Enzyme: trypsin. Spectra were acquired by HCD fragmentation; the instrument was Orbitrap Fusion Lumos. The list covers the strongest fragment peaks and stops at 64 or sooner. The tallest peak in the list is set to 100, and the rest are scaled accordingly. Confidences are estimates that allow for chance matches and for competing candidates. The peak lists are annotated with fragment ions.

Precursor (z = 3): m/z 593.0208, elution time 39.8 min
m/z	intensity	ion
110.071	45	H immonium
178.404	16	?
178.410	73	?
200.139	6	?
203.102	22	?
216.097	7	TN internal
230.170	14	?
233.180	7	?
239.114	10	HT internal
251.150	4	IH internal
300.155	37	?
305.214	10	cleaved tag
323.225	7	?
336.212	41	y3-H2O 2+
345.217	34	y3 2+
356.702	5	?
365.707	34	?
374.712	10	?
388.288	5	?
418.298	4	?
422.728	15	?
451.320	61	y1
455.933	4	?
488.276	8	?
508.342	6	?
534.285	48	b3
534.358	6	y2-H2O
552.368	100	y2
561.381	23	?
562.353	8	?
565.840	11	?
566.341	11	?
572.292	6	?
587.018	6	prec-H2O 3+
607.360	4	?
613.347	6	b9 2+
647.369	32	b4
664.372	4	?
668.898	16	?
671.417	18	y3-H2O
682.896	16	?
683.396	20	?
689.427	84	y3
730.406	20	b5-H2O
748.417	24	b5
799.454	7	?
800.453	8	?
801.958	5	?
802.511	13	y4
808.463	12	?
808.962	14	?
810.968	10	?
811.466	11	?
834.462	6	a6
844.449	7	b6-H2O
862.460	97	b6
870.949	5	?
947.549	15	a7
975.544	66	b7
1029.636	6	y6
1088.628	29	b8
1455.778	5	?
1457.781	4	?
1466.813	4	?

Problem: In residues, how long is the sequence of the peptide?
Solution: 11 amino acid residues.

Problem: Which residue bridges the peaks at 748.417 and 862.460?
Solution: The spacing of 114.043 matches asparagine (N), whose residue mass is 114.043.

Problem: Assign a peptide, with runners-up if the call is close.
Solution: {"[TMTpro]-GGDLTNLIHTK[TMTpro]": "very high"}

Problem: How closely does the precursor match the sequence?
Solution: The calculated m/z comes out at 593.0203, for an error of +0.8 ppm.

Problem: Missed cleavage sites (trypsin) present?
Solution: It has none.

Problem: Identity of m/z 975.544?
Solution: At m/z 975.544 the ion is b7, which denotes the first 7 residues (GGDLTNL), charge 1+.